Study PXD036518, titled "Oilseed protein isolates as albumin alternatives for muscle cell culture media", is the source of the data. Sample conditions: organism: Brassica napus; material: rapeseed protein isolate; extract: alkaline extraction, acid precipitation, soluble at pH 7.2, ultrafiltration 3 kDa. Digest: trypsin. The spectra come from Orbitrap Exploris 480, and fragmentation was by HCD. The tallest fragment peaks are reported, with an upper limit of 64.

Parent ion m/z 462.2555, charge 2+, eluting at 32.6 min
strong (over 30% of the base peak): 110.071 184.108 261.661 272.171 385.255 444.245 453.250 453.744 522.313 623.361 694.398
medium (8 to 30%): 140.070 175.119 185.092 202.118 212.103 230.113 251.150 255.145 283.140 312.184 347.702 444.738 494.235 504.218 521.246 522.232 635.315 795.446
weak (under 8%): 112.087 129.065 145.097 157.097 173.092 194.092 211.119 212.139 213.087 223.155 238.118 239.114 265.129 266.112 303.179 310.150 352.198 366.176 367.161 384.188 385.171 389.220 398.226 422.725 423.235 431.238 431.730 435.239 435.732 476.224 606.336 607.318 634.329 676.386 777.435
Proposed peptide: QTATHLPR, 99%
Formula: C39H66N14O12
Precursor mass error: -2.2 ppm
Share of listed intensity explained: 80%
Bond coverage: 7 of 7
Peptide ends: one end was not made by the enzyme
Fragment ions:
110.071: imm H
112.087: imm R-NH3
145.097: internal TA-CO
173.092: internal TA
175.119: y1
202.118: a2
211.119: internal TH-CO
212.103: b2-H2O
213.087: b2-NH3
223.155: internal HL-CO
230.113: b2
239.114: internal TH
251.150: internal HL
255.145: y2-NH3
261.661: y4++
272.171: y2
283.140: b3-H2O
303.179: y5-H2O++
310.150: internal ATH
312.184: y5++
347.702: y6++
352.198: internal THL
384.188: b4-H2O
385.171: b4-NH3
385.255: y3
389.220: y7-H2O++
398.226: y7++
423.235: internal ATHL
453.250: precursor-H2O++
453.744: precursor-NH3++
521.246: b5-H2O
522.232: b5-NH3
522.313: y4
606.336: y5-NH3
623.361: y5
634.329: b6-H2O
635.315: b6-NH3
676.386: y6-H2O
694.398: y6
777.435: y7-H2O
795.446: y7